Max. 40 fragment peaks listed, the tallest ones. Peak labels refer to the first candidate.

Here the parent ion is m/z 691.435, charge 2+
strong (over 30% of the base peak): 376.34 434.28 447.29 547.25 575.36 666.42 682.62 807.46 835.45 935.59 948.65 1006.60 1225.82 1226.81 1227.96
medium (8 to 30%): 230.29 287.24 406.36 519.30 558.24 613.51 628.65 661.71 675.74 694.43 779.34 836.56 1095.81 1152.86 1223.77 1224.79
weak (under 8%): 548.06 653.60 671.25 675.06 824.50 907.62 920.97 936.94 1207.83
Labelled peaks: 376.34 -> y1+ +K(+229.16); 447.29 -> y2+ +A; 575.36 -> y3+ +Q; 835.45 -> y5+ +FL; 948.65 -> y6+ +L; 1095.81 -> y7+ +F; 287.24 -> b1+ +(+229.16)-G; 434.28 -> b2+ +F; 547.25 -> b3+ +L; 694.43 -> b4+ +F; 807.46 -> b5+ +L; 935.59 -> b6+ +Q; 1006.60 -> b7+ +A; 406.36 -> a2+; 519.30 -> a3+; 907.62 -> a6+; 682.62 -> p-H2O++; 548.06 -> b3+ isotope; 836.56 -> y5+ isotope
Assignment: (+229.16)-GFLFLQAK(+229.16)
Probability: 0.99
Runners-up: none found
Modifications: a TMT 6/10/11-plex tag on the N-terminus and a TMT 6/10/11-plex tag on K8
Molecular formula: C62[13C]8H110N12[15N]2O14
Theoretical neutral mass: 1380.8535 Da
Bonds covered: 7 of 7
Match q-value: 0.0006
From protein: Uncharacterized protein (PAPYR_10519, A0ABQ8U5S0)
Residues: 597-604
Order not fixed by the main ion series: none

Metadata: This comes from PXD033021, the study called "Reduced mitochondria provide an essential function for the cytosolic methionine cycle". The sample comes from Paratrimastix pyriformis. The study maps the subcellular proteome of the free-living anaerobic flagellate Paratrimastix pyriformis, which has reduced mitochondria, using LOPIT. Differential centrifugation fractions were TMT-labelled, pooled into one multiplex and split into high-pH reversed-phase fractions, to assign proteins to organelles including those of one-carbon folate metabolism. Experimental condition: material: cells; tmt channels: differential centrifugation subcellular fractions (LOPIT). The sample was digested using trypsin. Spectra were acquired by CID fragmentation; the instrument was Orbitrap Fusion. Expect fragment mass errors of up to 0.5 m/z.